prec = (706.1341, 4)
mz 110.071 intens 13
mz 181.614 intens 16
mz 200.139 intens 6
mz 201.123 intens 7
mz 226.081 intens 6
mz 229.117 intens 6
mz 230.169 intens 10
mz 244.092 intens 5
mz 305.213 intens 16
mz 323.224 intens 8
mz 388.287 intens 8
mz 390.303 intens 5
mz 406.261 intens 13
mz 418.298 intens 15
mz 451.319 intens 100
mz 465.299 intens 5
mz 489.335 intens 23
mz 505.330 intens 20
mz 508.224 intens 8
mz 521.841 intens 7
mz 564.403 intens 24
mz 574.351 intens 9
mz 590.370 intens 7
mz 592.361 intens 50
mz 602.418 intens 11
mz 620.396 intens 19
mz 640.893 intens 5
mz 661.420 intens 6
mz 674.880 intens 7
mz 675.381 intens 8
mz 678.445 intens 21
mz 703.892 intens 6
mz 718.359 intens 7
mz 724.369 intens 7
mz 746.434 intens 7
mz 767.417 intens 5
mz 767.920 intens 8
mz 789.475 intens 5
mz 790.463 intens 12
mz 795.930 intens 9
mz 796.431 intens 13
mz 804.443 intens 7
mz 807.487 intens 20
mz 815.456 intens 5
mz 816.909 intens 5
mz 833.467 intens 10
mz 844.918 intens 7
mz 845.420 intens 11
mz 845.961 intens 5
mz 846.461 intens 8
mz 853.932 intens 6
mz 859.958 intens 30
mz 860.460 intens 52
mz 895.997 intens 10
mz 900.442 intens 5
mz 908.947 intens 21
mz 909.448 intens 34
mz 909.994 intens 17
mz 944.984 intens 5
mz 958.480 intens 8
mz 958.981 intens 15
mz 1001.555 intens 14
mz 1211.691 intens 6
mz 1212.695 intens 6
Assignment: [+304.2071]-TVSPGSVS[+79.9663]PIHGQGQVVENLK[+304.2071] [0.98]
PTMs: a TMTpro tag on the N-terminus, phosphorylation on S8 and a TMTpro tag on K21; Chemical formula: C108[13C]14H204N29[15N]4O40P; Monoisotopic mass: 2820.5032 Da; Precursor mass error: +1.4 ppm; Matched intensity: 72%; Cleavages seen: 12 of 20; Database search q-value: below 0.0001; From protein: Intersectin-2 (ITSN2, Q9NZM3); Organism: Homo sapiens; Residues whose order the peaks leave open: P4-G5, V7-G14
Peak assignments: y1 451.319, b15-H3PO4^2 isotope 860.460, b3 592.361, b15^2 isotope 909.448, b15-H3PO4^2 859.958, y2 564.403, y3 678.445, b15^2 908.947, y4 807.487, b2 505.330, whole tag 305.213, b16^2 isotope 958.981, b8-H3PO4 1001.555, b14-H3PO4^2 isotope 796.431, imm. H 110.071, b1 406.261, y4-NH3 790.463, b14^2 isotope 845.420, b6 833.467, b14-H3PO4^2 795.930, b3-H2O 574.351, b11-H3PO4^2 isotope 675.381, b13-H3PO4^2 isotope 767.920, b16^2 958.480, b5 746.434, b11-H3PO4^2 674.880, b14^2 844.918, internal-VE-CO 201.123, b10-H3PO4 isotope 1212.695, b10-H3PO4 1211.691, internal-EN-H2O 226.081, y3-NH3 661.420, internal-VE 229.117, y4-H2O 789.475, b6-H2O 815.456, b15-NH3^2 900.442, b13-H3PO4^2 767.417, internal-EN 244.092

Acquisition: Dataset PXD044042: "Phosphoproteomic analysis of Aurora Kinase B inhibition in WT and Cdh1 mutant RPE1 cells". This one is from Homo sapiens. Sample details: strain: RPE1; material: cells; tmt mix: wild type and Cdh1 mutant, barasertib and untreated. Enzyme used for proteolysis: trypsin. MS/MS on Orbitrap Eclipse, fragmentation by HCD.